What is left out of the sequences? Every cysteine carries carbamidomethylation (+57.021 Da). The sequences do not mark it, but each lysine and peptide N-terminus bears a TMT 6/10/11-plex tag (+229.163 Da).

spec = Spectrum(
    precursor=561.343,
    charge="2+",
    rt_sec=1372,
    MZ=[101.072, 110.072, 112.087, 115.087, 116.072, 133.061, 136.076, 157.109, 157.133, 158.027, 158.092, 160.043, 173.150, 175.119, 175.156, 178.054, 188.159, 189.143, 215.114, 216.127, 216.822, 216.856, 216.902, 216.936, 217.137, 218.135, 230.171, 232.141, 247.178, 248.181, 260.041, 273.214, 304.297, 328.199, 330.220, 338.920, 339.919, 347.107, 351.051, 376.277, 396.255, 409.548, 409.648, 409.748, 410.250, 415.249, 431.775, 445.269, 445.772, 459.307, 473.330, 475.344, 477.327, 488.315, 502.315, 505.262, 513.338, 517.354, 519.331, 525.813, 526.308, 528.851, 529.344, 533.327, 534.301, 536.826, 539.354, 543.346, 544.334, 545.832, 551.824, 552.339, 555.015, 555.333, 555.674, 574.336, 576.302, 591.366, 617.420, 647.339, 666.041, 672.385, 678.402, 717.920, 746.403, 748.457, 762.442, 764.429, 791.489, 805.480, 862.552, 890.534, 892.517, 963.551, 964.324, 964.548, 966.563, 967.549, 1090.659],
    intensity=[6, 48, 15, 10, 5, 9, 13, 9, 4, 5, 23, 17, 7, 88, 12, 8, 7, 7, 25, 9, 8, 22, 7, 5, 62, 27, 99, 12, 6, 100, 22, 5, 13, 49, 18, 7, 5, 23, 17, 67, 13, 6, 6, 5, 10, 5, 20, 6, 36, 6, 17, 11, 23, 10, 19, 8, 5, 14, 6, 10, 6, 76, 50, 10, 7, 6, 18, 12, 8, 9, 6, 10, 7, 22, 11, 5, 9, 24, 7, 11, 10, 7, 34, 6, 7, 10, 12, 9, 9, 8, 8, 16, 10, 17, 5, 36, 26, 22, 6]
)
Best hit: SGMAAVK
Confidence in the match: strong
Calculated mass: 1120.6680 Da
Cleavages seen: 6 of 6
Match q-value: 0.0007
Source protein: DnaJ homolog subfamily C member 10 (Dnajc10, Q498R3)
Precursor neutral mass: 1120.671 Da
Stretches of unproven order: none
Interpreted peaks:
- 376.277: y1
- 475.344: y2
- 617.420: y4
- 748.457: y5
- 805.480: y6
- 505.262: b3
- 576.302: b4
- 647.339: b5
- 746.403: b6
- 552.339: precursor-18^2+
- 230.171: intact tag

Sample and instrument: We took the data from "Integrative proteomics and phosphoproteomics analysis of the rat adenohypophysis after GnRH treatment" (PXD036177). Biological source: Rattus norvegicus. Conditions of this sample: material: adenohypophysis; multiplexed conditions: negative control and GnRH (gonadorelin) treated. enzyme=trypsin. Which instrument and fragmentation? Q Exactive HF and HCD.